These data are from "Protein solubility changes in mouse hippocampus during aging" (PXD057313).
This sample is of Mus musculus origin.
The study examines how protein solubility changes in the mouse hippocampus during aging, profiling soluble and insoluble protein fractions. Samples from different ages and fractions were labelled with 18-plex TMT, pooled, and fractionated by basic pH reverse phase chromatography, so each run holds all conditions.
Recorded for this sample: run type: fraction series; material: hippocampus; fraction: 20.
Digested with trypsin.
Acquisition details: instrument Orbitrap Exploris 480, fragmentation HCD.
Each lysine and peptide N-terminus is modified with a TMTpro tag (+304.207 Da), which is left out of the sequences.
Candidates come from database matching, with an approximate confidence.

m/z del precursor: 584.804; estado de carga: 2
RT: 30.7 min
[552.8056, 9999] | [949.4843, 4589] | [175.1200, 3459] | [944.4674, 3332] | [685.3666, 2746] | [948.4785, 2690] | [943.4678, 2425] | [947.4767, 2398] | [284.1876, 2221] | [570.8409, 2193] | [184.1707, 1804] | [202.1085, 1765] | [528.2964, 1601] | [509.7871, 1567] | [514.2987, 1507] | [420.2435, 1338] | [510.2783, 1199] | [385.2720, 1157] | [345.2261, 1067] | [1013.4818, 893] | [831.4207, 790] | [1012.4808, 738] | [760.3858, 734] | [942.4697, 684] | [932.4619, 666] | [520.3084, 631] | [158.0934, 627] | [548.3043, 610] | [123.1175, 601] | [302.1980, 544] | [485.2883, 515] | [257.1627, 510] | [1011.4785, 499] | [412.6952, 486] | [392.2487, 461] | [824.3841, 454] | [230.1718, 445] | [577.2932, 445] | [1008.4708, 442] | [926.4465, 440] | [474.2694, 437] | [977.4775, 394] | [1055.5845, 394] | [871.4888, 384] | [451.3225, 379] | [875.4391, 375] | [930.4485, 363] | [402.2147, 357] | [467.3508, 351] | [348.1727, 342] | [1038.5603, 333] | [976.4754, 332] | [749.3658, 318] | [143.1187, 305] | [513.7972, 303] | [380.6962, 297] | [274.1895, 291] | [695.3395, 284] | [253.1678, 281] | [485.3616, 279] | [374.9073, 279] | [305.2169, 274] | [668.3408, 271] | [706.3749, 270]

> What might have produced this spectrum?
DQM[Oxidation]EAVR, probability 99%

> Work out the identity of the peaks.
prec-CH4SO++ = 552.81, y1 = 175.12, y6-CH4SO = 685.37, b1 = 420.24, y3 = 345.23, b5-CH4SO = 831.42, b4-CH4SO = 760.39, a2 = 520.31, y1-NH3 = 158.09, b2 = 548.30, y2-NH3 = 257.16, a1 = 392.25, b4 = 824.38, y4 = 474.27, b6-H2O M+1 = 977.48, b6-H2O = 976.48, y6 = 749.37, y2 = 274.19, b3 = 695.34, whole tag = 305.22

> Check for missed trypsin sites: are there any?
It has none.